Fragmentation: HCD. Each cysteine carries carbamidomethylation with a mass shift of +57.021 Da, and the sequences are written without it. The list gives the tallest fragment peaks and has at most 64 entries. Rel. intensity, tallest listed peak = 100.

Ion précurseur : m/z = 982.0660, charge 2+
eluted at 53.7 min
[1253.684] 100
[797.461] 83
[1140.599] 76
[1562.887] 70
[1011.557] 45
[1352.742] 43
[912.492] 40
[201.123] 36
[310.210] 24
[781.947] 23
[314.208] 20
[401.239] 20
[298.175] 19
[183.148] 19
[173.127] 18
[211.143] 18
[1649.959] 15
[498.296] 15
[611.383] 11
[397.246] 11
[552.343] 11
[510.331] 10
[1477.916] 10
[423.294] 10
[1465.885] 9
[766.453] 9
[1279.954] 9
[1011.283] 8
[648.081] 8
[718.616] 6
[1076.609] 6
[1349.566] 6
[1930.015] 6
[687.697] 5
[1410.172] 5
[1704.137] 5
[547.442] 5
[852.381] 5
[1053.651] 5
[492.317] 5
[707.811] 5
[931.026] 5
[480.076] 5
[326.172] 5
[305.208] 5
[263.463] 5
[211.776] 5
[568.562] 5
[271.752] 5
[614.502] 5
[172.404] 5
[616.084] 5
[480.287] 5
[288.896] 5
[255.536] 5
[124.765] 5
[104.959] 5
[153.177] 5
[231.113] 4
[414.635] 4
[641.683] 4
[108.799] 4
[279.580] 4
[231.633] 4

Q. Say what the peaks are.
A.
797.46,y7
912.49,y8
1011.56,y9
1140.60,y10
1253.68,y11
1352.74,y12
1562.89,y14
781.95,y14++
201.12,b2
314.21,b3
401.24,b4
498.30,b5
480.29,b5-H2O
173.13,a2
183.15,int. PL-CO
211.14,int. PL
298.18,int. LSP
310.21,int. PLV
397.25,int. SPLV
423.29,int. PLVL

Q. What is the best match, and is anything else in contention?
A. SLLSPLVLEVDPNIQAVR
Match confidence: 0.99

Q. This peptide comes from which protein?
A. Keratin, type II cytoskeletal 8 (KRT8, P05787), residues 71 to 88.

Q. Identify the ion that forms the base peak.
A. m/z: 1253.684 | Ion: y11 | Description: the last 11 residues (LEVDPNIQAVR), charge 1+